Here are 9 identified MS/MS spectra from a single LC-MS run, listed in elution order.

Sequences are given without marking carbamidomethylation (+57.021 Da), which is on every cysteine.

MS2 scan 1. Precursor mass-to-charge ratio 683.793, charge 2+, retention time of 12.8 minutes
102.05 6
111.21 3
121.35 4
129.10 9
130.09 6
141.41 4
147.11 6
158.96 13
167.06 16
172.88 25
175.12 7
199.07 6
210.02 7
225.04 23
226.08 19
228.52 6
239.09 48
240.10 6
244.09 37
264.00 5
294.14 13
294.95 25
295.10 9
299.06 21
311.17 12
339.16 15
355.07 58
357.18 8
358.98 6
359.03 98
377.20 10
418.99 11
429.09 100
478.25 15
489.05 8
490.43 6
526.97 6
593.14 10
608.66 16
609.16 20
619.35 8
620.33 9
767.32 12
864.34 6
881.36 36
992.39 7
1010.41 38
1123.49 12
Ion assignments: 1010.41 = y_8, 244.09 = b_2, 881.36 = y_7, 226.08 = b_2-H2O, 478.25 = y_4, 339.16 = b_3-H2O, 1123.49 = y_9, 767.32 = y_6, 377.20 = y_3, 129.10 = y_1-H2O, 357.18 = b_3, 147.11 = y_1, 102.05 = a_1, 130.09 = y_1-NH3, 864.34 = y_7-NH3
Proposed peptide: ENIENCETTEK
How sure: 0.99
Modifications: only the fixed ones
Elemental formula: C53H87N15O25S
Bond coverage: 7 of 10
Measured neutral mass: 1365.571 Da

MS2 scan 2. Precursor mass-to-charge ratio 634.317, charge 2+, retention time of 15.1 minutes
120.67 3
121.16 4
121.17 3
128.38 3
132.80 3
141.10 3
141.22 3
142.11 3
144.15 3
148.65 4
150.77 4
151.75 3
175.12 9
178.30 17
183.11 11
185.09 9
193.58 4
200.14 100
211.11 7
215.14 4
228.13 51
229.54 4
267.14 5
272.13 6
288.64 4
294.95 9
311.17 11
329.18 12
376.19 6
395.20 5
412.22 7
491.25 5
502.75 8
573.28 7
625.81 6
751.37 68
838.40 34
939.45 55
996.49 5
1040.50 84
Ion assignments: 200.14 = a_2, 1040.50 = y_9, 751.37 = y_6, 939.45 = y_8, 228.13 = b_2, 838.40 = y_7, 329.18 = b_3, 311.17 = b_3-H2O, 185.09 = internal-SP, 175.12 = y_1, 412.22 = b_4-H2O, 211.11 = b_2-NH3, 376.19 = y_6++, 491.25 = y_4, 215.14 = internal-LT
Proposed peptide: NLTTSPYTSQR
How sure: 0.99
Modifications: none
Elemental formula: C53H86N16O20
Bond coverage: 6 of 10
Measured neutral mass: 1266.619 Da

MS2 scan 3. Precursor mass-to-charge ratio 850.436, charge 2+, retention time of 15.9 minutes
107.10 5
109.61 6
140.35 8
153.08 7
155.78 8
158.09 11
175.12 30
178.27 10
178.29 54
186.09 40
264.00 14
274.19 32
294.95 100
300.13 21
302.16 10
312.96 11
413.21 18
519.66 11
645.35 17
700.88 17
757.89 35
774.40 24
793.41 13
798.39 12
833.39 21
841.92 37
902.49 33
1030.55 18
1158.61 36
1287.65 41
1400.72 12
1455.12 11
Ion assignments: 1287.65 = y_10, 186.09 = b_2, 841.92 = parent-NH3++, 1158.61 = y_9, 757.89 = y_12++, 902.49 = y_7, 274.19 = y_2, 175.12 = y_1, 774.40 = y_6, 300.13 = b_3, 413.21 = b_4, 1030.55 = y_8, 645.35 = y_5, 700.88 = y_11++, 793.41 = y_13++, 1400.72 = y_11, 158.09 = a_2
Proposed peptide: NANLEQQKEELEVR
How sure: 0.99
Modifications: none
Elemental formula: C70H118N22O27
Bond coverage: 11 of 13
Measured neutral mass: 1698.857 Da

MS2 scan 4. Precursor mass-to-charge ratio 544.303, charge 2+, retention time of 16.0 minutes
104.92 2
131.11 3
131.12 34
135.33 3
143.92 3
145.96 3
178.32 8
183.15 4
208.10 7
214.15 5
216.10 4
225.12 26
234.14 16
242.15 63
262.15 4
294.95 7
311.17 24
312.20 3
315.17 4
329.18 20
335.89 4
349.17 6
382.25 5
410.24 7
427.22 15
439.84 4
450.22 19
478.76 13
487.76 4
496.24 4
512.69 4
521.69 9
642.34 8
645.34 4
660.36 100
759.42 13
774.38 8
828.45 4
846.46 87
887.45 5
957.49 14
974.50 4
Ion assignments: 660.36 = y_6, 846.46 = y_8, 242.15 = b_2, 225.12 = b_2-NH3, 311.17 = b_3-H2O, 329.18 = b_3, 450.22 = y_4, 234.14 = y_2, 427.22 = internal-PITD, 957.49 = y_9-NH3, 478.76 = y_9-H2O++, 759.42 = y_7, 642.34 = y_6-H2O, 410.24 = b_4-H2O, 349.17 = y_3, 214.15 = a_2, 315.17 = internal-QSV, 828.45 = y_8-H2O, 216.10 = internal-QS, 487.76 = y_9++
Proposed peptide: IQSVPITDSK
How sure: 0.99
Modifications: none
Elemental formula: C47H82N12O17
Bond coverage: 7 of 9
Measured neutral mass: 1086.591 Da
Likely interfering peptide: LSIEAQEAAR, charge 2, m/z 544.29; its peaks: 645.34 = y_6, 774.38 = y_7, 887.45 = y_8, 974.50 = y_9

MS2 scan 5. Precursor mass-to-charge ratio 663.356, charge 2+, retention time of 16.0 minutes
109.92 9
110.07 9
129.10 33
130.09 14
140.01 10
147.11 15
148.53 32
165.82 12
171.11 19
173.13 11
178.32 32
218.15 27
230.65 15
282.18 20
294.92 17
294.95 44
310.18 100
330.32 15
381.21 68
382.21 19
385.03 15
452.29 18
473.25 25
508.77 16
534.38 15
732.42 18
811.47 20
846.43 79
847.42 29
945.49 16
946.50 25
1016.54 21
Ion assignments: 310.18 = b_3, 846.43 = y_7, 381.21 = b_4, 129.10 = y_1-H2O, 473.25 = y_8++, 1016.54 = y_9, 282.18 = a_3, 171.11 = internal-VA, 508.77 = y_9++, 147.11 = y_1, 130.09 = y_1-NH3
Proposed peptide: [Gln->pyro-Glu]-QVVAVDAEQQKK
How sure: 0.90
Modifications: cyclisation to pyroglutamate on the N-terminus
Elemental formula: C57H96N16O20
Bond coverage: 4 of 11
Measured neutral mass: 1324.697 Da

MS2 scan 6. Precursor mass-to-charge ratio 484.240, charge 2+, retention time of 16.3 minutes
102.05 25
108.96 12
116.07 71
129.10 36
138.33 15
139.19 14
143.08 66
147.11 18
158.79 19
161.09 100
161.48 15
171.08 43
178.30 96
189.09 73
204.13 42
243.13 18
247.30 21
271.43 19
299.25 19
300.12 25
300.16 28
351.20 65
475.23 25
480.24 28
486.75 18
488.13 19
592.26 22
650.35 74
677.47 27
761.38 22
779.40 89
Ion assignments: 161.09 = a_2, 779.40 = y_7, 650.35 = y_6, 189.09 = b_2, 351.20 = y_3, 171.08 = b_2-H2O, 204.13 = y_2, 129.10 = y_1-H2O, 300.16 = internal-EGI, 480.24 = y_4, 300.12 = b_3-H2O, 102.05 = Imm-E, 475.23 = parent-H2O++, 761.38 = y_7-H2O, 243.13 = internal-IE, 147.11 = y_1
Proposed peptide: STEGIEFGK
How sure: 0.99
Modifications: none
Elemental formula: C42H66N10O16
Bond coverage: 6 of 8
Measured neutral mass: 966.465 Da

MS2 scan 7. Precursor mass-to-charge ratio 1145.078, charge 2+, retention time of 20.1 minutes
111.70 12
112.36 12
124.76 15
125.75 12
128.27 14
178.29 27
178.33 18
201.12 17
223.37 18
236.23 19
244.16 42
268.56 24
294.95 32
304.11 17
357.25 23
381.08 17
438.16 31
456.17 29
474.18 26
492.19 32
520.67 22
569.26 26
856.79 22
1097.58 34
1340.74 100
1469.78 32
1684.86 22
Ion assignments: 1340.74 = y_12, 244.16 = y_2, 1469.78 = y_13, 492.19 = b_5, 474.18 = b_5-H2O, 357.25 = y_3, 1684.86 = y_15, 304.11 = b_3, 201.12 = internal-SI
Proposed peptide: DSTTSISQEPVDLSSKQELPK
How sure: 0.90
Modifications: none
Elemental formula: C96H161N25O39
Bond coverage: 7 of 20
Measured neutral mass: 2288.141 Da

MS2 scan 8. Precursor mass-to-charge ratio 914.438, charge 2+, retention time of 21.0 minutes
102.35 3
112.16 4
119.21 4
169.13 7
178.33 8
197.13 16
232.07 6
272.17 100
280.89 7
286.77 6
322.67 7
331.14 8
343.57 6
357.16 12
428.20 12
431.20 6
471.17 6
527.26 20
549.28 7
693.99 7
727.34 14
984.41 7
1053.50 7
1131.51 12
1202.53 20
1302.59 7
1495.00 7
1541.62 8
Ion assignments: 272.17 = y_2, 1202.53 = y_10, 527.26 = b_5, 197.13 = b_2, 727.34 = y_6, 1131.51 = y_9, 428.20 = internal-PVCA, 357.16 = internal-PVC, 331.14 = internal-VCA, 169.13 = a_2, 232.07 = internal-CA
Proposed peptide: VPVCAVAFQEPENDPR
How sure: 0.90
Modifications: only the fixed ones
Elemental formula: C79H122N22O26S
Bond coverage: 6 of 15
Measured neutral mass: 1826.861 Da

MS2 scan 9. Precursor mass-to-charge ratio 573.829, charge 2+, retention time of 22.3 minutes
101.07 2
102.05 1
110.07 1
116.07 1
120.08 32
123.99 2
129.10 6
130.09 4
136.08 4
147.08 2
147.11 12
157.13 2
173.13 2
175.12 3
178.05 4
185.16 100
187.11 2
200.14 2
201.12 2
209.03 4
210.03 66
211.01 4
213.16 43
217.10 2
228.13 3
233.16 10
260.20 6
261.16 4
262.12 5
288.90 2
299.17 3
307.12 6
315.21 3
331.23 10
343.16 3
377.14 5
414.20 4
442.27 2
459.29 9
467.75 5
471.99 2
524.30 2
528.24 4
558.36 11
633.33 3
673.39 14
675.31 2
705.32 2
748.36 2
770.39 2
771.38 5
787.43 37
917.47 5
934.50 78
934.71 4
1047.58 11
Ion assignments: 185.16 = a_2, 934.50 = y_8, 213.16 = b_2, 787.43 = y_7, 120.08 = Imm-F, 673.39 = y_6, 147.11 = y_1, 1047.58 = y_9, 558.36 = y_5, 331.23 = y_3, 233.16 = internal-LF-CO, 459.29 = y_4, 129.10 = y_1-H2O, 260.20 = y_2, 917.47 = y_8-NH3, 467.75 = y_8++, 262.12 = internal-FN, 377.14 = internal-FND, 130.09 = y_1-NH3, 414.20 = internal-DVQA, 261.16 = internal-LF, 343.16 = internal-DVQ, 228.13 = internal-VQ, 299.17 = internal-VQA, 524.30 = y_9++, 442.27 = y_4-NH3, 101.07 = Imm-Q, 200.14 = internal-VQ-CO
Proposed peptide: VLFNDVQALK
How sure: 0.99
Modifications: none
Elemental formula: C53H87N13O15
Bond coverage: 9 of 9
Measured neutral mass: 1145.643 Da

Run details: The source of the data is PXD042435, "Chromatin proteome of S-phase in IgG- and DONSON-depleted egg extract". Species of origin: Xenopus laevis. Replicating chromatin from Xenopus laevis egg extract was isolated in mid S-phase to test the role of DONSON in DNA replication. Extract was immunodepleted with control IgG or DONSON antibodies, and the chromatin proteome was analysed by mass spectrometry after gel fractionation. Digestion was done with trypsin. The mass spectrometer was Orbitrap Fusion Lumos.